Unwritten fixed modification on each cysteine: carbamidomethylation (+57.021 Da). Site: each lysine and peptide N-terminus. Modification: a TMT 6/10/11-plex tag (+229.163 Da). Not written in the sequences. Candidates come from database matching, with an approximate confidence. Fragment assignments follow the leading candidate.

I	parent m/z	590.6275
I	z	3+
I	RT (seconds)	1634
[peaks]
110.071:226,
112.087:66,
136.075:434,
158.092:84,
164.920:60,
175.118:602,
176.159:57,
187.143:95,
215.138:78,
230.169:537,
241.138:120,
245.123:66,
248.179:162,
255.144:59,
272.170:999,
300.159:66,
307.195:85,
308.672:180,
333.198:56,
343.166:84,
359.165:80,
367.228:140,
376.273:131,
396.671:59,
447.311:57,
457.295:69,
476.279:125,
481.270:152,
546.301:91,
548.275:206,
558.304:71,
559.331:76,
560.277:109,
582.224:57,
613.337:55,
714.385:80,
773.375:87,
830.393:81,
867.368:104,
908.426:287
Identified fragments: 175.118 is y1 +R, 476.279 is y4 +TSL, 613.337 is y5 +H, 714.385 is y6 +T, 367.228 is b1 +H, 481.270 is b2 +N, 241.138 is b2^2, 773.375 is b4 +YE, 830.393 is b5 +G, 158.092 is y1-17, 110.071 is imm(H), 112.087 is imm(R-17), 136.075 is imm(Y), 230.169 is cleaved tag
Suggested sequence: HNYEGPETHTSLR (confidence 0.99)
PTMs: only the fixed ones; Molecular formula: C73[13C]4H117N22[15N]O25; Matched intensity: 45%; Cleavages seen: 8 of 12; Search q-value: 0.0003

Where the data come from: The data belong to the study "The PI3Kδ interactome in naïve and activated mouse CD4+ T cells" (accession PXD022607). Organism of origin: Mus musculus. Conditions of this sample: material: CD4+ T cell blasts; extract: streptavidin affinity purification; mixed: p110δ-AviTag vs control pull-down, unstimulated vs TCR-stimulated. The protease here was trypsin. Fragmentation was carried out by HCD, with Q Exactive Plus as the instrument.